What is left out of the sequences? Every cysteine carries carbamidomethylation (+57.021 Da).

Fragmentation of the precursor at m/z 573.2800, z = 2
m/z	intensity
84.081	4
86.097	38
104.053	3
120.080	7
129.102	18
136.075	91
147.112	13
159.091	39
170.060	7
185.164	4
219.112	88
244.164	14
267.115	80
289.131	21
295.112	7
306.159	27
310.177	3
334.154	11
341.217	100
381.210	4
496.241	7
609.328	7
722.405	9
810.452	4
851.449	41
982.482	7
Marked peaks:
y_1	147.112
y_2	310.177
y_3	381.210
y_4	496.241
y_5	609.328
y_6	722.405
y_7	851.449
y_8	982.482
b_2	295.112
y_1-H2O	129.102
a_2	267.115
imm. K-NH3	84.081
imm. L/I	86.097
imm. M	104.053
imm. Y	136.075
Proposed sequence: YMELLDAYK
Estimated probability: 0.99
Formula: C53H80N10O16S | Calculated mass: 1144.5474 Da | Error: -1.7 ppm | Share of listed intensity explained: 51% | Bond coverage: 8 of 8 | Protein match: CTP synthase (pyrG, Q88MG1) | Species: Pseudomonas putida | Order not fixed by the main ion series: none

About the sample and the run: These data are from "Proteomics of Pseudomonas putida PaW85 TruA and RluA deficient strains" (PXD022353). The sample was prepared from Pseudomonas putida KT2440. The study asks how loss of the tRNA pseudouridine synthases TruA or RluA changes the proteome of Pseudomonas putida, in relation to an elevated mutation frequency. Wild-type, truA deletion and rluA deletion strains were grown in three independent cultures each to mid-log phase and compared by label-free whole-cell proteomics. The sample: strain: PaW85 (KT2440 isogenic); material: whole cells; genotype: rluA deletion; medium: M9 glucose + casamino acids; time: mid-log phase. Enzymatic digestion was performed using trypsin. Analysis was carried out on LTQ Orbitrap XL.